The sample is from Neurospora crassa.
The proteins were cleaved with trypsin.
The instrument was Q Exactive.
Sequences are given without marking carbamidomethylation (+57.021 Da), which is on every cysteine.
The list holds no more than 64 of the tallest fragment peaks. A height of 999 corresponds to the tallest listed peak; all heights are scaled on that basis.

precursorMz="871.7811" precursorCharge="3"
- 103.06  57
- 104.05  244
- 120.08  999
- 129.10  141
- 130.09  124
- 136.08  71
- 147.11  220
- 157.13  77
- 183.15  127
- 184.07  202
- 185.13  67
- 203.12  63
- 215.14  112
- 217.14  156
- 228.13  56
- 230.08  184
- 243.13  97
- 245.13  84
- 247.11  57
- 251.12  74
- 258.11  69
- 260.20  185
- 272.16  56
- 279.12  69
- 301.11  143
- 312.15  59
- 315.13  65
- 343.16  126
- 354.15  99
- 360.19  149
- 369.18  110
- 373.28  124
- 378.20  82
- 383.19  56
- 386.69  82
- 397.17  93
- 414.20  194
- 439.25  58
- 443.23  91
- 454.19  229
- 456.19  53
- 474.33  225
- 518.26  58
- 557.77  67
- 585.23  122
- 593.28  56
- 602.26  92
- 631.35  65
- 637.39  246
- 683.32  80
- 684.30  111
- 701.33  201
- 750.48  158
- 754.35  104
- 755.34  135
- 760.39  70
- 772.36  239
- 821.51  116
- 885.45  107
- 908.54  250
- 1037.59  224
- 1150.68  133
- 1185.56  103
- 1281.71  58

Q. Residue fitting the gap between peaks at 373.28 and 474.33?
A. The gap equals 101.05 and corresponds to threonine (T), which has a residue mass of 101.05.

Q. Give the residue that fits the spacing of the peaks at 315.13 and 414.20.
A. A gap of 99.07 fits valine (V), residue mass 99.07.

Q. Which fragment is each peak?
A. [(104.05, "immonium M"), (120.08, "immonium F"), (129.10, "y1-H2O"), (130.09, "y1-NH3"), (136.08, "immonium Y"), (147.11, "y1"), (157.13, "internal-AI-CO"), (185.13, "internal-AI"), (215.14, "internal-TL"), (217.14, "internal-ML-CO"), (228.13, "internal-IN"), (230.08, "internal-ND"), (243.13, "internal-LE"), (245.13, "internal-ML"), (251.12, "internal-FM-CO"), (258.11, "b2"), (260.20, "y2"), (272.16, "internal-SAI"), (279.12, "internal-FM"), (301.11, "internal-NDA"), (315.13, "b3"), (343.16, "internal-IND"), (360.19, "internal-IYT-H2O"), (373.28, "y3"), (378.20, "internal-IYT"), (397.17, "b4-NH3"), (414.20, "b4"), (454.19, "b5-NH3"), (474.33, "y4"), (585.23, "b6-NH3"), (602.26, "b6"), (637.39, "y5"), (683.32, "b7-H2O"), (684.30, "b7-NH3"), (701.33, "b7"), (750.48, "y6"), (754.35, "b8-H2O"), (755.34, "b8-NH3"), (772.36, "b8"), (821.51, "y7"), (885.45, "b9"), (908.54, "y8"), (1037.59, "y9"), (1150.68, "y10"), (1185.56, "b12"), (1281.71, "y11")]

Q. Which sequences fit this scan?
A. QEGVGMVAINDAFMLESAIYTLLK
Match confidence: confident, 99%

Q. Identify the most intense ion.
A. The signal at m/z 120.08 corresponds to immonium F, namely the immonium ion of phenylalanine.